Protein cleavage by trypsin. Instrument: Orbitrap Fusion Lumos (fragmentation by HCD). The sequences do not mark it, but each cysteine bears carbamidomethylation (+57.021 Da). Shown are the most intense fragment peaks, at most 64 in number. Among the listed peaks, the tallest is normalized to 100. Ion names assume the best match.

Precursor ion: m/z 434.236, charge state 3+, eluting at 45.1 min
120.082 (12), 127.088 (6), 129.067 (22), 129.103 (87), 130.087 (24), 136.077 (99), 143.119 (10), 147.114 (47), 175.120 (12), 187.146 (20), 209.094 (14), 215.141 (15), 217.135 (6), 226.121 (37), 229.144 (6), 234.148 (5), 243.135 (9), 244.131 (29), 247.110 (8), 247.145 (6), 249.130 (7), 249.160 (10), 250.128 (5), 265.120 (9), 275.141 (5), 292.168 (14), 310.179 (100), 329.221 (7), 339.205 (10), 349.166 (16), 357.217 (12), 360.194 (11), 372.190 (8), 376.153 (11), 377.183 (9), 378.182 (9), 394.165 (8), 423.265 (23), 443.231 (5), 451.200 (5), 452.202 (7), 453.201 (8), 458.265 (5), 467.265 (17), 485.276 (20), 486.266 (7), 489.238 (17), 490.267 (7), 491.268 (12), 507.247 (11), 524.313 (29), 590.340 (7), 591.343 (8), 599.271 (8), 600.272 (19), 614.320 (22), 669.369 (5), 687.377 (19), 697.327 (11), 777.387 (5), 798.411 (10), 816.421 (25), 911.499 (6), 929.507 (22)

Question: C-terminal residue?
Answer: Lysine, written K.

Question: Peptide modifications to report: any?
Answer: The answer is no.

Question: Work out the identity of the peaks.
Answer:
129.067 → b2
129.103 → y1-H2O
130.087 → y1-NH3
136.077 → imm Y
147.114 → y1
187.146 → internal-TI-CO
215.141 → internal-TI
243.135 → internal-IE
244.131 → internal-DK
247.110 → internal-YT-H2O
265.120 → internal-YT
292.168 → y2-H2O
310.179 → y2
357.217 → internal-DKI
372.190 → b4
376.153 → internal-EYT-H2O
394.165 → internal-EYT
423.265 → y3
467.265 → b5-H2O
485.276 → b5
507.247 → internal-IEYT
524.313 → y4
614.320 → b6
669.369 → y5-H2O
687.377 → y5
777.387 → b7
798.411 → y6-H2O
816.421 → y6
911.499 → y7-H2O
929.507 → y7

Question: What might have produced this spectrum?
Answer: GADKIEYTIYK
Match probability: 99%

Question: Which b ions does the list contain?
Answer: b2, b4, b5, b6 and b7.

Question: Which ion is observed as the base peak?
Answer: The ion y2 gives the peak at m/z 310.179; it corresponds to the last 2 residues (YK), charge 1+.